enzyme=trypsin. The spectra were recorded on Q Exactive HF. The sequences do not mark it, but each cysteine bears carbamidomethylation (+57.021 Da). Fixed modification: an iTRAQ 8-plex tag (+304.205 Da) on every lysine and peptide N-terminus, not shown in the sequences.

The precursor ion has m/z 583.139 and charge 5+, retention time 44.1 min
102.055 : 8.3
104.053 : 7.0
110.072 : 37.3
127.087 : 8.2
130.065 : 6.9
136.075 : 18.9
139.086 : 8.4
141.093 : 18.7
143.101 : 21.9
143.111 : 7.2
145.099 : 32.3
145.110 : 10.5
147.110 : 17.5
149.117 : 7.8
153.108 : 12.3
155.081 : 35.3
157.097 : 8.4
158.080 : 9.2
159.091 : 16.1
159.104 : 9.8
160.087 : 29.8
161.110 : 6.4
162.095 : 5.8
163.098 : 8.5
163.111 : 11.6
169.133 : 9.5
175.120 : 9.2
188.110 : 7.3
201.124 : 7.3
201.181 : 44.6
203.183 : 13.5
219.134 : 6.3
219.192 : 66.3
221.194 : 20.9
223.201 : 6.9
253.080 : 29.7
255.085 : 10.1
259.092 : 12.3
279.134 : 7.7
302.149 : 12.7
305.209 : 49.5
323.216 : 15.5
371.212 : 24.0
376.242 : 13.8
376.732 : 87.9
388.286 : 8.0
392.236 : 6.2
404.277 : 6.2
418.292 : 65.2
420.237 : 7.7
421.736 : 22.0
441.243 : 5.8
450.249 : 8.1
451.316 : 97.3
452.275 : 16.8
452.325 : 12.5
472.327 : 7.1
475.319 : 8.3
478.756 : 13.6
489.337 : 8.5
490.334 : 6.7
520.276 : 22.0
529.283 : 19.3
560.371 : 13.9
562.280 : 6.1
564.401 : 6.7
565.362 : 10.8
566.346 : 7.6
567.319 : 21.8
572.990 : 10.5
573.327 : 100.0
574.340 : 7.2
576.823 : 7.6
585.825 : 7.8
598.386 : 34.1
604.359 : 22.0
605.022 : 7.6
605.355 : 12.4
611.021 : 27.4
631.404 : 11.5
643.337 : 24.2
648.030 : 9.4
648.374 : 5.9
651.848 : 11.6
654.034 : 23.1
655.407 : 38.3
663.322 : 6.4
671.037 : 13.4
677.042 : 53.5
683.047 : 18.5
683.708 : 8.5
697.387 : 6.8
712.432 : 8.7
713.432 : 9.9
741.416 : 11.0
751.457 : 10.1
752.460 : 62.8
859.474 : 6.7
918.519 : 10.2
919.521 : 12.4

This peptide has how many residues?
19 residues.

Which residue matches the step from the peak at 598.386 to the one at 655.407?
Gap of 57.021 observed, consistent with residue mass 57.021 for glycine (G).

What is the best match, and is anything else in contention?
- GLEHTGGTLDKLESIPGFK - very high

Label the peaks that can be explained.
ion	m/z
immonium E	102.055
immonium H	110.072
internal-PGF	302.149
b(4)^2	371.212
y(4)^2	376.732
b(5)^2	421.736
b(6)-18^2	441.243
b(6)^2	450.249
y(1)	451.316
b(2)	475.319
b(7)^2	478.756
b(8)-18^2	520.276
b(8)^2	529.283
b(11)^3	573.327
b(9)-18^2	576.823
b(9)^2	585.825
y(2)	598.386
b(3)	604.359
b(12)^3	611.021
b(10)^2	643.337
b(13)^3	654.034
y(3)	655.407
b(14)^3	683.047
b(4)	741.416
y(4)	752.460

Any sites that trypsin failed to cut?
1, namely after K11.

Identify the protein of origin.
Spermatogonial stem-cell renewal factor (C7M84_019389, A0A3R7P724), residues 511 to 529.

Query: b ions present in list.
b2, b3, b4, b5, b6, b7, b8, b9, b10, b11, b12, b13 and b14.